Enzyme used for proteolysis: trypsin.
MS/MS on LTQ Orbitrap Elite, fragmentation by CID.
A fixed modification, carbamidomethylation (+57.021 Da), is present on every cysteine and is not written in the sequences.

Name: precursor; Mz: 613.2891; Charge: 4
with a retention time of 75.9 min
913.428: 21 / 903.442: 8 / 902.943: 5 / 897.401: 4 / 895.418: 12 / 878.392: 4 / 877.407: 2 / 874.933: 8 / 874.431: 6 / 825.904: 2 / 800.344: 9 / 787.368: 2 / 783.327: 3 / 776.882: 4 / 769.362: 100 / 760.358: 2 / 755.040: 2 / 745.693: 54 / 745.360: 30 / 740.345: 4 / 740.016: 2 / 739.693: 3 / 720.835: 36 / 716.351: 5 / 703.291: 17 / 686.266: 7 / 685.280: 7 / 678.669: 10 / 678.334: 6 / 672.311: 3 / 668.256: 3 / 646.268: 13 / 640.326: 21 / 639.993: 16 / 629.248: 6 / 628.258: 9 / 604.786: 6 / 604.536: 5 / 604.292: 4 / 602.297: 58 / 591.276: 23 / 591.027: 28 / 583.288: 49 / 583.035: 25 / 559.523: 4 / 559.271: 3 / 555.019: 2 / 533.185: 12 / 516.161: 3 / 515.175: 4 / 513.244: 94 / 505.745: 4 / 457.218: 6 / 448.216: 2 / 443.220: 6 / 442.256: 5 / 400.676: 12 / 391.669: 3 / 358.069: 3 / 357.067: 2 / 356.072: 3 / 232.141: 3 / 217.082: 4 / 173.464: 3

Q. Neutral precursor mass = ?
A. 2449.127 Da. Working: subtract the proton mass 1.00728 from the m/z, then multiply by 4.

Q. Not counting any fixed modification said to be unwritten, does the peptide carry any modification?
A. None to report.

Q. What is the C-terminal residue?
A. R, that is, arginine.

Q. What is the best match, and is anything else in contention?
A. TDSNDLGPLPPGWEERTHTDGR, probability 99%

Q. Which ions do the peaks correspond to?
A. 232.141 is y(2), 448.216 is y(4), 672.311 is y(11)++, 720.835 is y(12)++, 769.362 is y(13)++, 513.244 is y(13)+++, 825.904 is y(14)++, 874.431 is y(15)++, 583.288 is y(15)+++, 902.943 is y(16)++, 602.297 is y(16)+++, 639.993 is y(17)+++, 678.334 is y(18)+++, 716.351 is y(19)+++, 745.360 is y(20)+++, 559.271 is y(20)++++, 217.082 is b(2), 533.185 is b(5), 646.268 is b(6), 703.291 is b(7), 800.344 is b(8), 913.428 is b(9), 740.345 is b(20)+++, 760.358 is y(13)-H2O++, 515.175 is b(5)-H2O, 516.161 is b(5)-NH3, 628.258 is b(6)-H2O, 629.248 is b(6)-NH3, 685.280 is b(7)-H2O, 686.266 is b(7)-NH3, 895.418 is b(9)-H2O, 559.523 is y(20)++++ 13C, 640.326 is y(17)+++ 13C, 678.669 is y(18)+++ 13C, 745.693 is y(20)+++ 13C, 874.933 is y(15)++ 13C, 903.442 is y(16)++ 13C